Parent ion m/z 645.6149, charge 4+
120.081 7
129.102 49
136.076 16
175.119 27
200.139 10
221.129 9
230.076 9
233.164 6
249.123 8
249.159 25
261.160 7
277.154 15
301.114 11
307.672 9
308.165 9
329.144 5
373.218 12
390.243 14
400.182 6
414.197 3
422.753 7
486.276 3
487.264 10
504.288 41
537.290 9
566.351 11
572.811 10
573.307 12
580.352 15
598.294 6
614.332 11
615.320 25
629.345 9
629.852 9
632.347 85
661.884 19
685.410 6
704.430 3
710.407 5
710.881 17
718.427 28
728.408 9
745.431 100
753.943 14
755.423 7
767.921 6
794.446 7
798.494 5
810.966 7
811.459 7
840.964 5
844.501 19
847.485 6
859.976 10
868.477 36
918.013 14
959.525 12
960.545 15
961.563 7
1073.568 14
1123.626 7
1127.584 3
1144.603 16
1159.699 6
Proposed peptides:
  AKSNRKLTFLYLANDVIQNSKR	fairly high, 95%
Modified residues: none
Molecular formula: C114H191N35O33
Monoisotopic mass: 2578.4344 Da
Bond coverage: 15 of 21
Observed mass: 2578.430 Da
Order taken from the database: A1-K2, S3-K6, F9-L10, S20-K21
Labelled peaks:
175.119 y1
390.243 y3
504.288 y4
632.347 y5
745.431 y6
373.218 y6^2
844.501 y7
422.753 y7^2
959.525 y8
1073.568 y9
537.290 y9^2
1144.603 y10
572.811 y10^2
629.345 y11^2
710.881 y12^2
840.964 y14^2
200.139 b2
685.410 b6
798.494 b7
1159.699 b10
580.352 b10^2
661.884 b11^2
718.427 b12^2
753.943 b13^2
810.966 b14^2
868.477 b15^2
918.013 b16^2
486.276 y4-H2O
487.264 y4-NH3
614.332 y5-H2O
615.320 y5-NH3
307.672 y5-H2O^2
308.165 y5-NH3^2
728.408 y6-NH3
1127.584 y10-NH3
221.129 internal-TF-CO
230.076 internal-ND
233.164 internal-FL-CO
249.123 internal-TF
249.159 internal-LY-CO
261.160 internal-FL
277.154 internal-LY
301.114 internal-AND
329.144 internal-NDV
400.182 internal-ANDV
414.197 internal-LAND
120.081 F immonium
136.076 Y immonium
629.852 y11^2 M+1

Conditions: Taxon: Homo sapiens. The digestion used trypsin. Fragmentation type: HCD.